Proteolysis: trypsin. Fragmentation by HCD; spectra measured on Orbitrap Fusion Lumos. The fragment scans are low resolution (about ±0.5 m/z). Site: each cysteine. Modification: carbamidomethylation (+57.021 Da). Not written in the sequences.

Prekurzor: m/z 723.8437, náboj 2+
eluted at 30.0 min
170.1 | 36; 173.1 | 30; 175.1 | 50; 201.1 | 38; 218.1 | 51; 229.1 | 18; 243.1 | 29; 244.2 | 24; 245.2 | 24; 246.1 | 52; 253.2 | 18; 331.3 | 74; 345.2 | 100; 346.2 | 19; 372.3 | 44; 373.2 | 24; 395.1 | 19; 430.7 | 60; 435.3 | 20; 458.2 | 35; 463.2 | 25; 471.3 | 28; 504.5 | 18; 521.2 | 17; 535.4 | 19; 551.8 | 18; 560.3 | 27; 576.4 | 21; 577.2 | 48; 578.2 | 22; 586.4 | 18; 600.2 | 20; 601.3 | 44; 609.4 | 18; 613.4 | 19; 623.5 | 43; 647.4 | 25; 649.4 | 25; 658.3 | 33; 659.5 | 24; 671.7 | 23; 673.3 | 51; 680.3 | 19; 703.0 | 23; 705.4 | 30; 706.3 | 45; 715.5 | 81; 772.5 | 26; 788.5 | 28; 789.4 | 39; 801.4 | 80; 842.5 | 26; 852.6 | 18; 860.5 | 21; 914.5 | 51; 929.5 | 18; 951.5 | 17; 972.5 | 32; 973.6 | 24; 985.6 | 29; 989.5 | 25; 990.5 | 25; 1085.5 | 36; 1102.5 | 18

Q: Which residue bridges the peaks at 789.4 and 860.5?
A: The separation is 71.1, consistent with alanine (A) at residue mass 71.0.

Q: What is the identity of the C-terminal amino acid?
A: Arginine [R].

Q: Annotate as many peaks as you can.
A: {"175.1": "y1", "218.1": "a2", "229.1": "b2-NH3", "246.1": "b2", "331.3": "y2", "345.2": "b3", "395.1": "y6(2+)", "430.7": "y7(2+)", "458.2": "b4", "551.8": "y9(2+)", "560.3": "y4-NH3", "577.2": "y4", "578.2": "y4 iso1", "601.3": "y10(2+)", "658.3": "b6", "789.4": "y6", "860.5": "y7", "989.5": "y8", "1102.5": "y9"}

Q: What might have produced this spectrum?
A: NMVIEAPDMDRR
Confidence: confident

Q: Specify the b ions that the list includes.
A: b2, b3, b4 and b6.

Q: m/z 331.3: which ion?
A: m/z 331.3 is labelled y2, which refers to the last 2 residues (RR), charge 1+.